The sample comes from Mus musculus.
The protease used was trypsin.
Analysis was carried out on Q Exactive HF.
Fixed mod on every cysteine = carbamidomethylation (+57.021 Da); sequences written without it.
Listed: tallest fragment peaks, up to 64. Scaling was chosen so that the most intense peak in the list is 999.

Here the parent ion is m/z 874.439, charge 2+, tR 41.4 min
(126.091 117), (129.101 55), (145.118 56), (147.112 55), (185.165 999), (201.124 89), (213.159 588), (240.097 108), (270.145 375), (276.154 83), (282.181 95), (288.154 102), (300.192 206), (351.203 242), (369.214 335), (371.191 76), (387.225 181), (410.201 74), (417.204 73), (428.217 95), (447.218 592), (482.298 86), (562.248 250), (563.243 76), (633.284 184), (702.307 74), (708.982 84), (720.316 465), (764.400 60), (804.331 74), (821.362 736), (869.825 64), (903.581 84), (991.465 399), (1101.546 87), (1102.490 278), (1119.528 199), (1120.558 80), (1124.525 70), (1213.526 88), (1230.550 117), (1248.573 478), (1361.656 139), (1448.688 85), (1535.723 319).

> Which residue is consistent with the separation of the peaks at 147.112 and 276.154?
Difference 129.042, in line with glutamate (E) (residue mass 129.043).

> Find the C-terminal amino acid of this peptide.
Lysine, written K.

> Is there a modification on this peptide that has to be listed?
Yes, the peptide carries acetylation on K8.

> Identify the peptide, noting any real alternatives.
VISSIEQK[Acetyl]TSADGNEK
Conf.: very high, 99%

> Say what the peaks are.
- y1, 147.112
- y2, 276.154
- y4, 447.218
- y5, 562.248
- y6, 633.284
- y7, 720.316
- y8, 821.362
- y9, 991.465
- y10, 1119.528
- y11, 1248.573
- y12, 1361.656
- y13, 1448.688
- y14, 1535.723
- b2, 213.159
- b3, 300.192
- b4, 387.225
- y1-H2O, 129.101
- y7-H2O, 702.307
- y8-NH3, 804.331
- y10-NH3, 1102.490
- y11-H2O, 1230.550
- b3-H2O, 282.181
- b4-H2O, 369.214
- b5-H2O, 482.298
- a2, 185.165
- internal IS, 201.124
- internal ISS-H2O, 270.145
- internal ISS, 288.154
- internal IEQ, 371.191
- internal EQK[Acetyl]-H2O, 410.201
- internal EQK[Acetyl], 428.217
- imm K(ac)-NH3, 126.091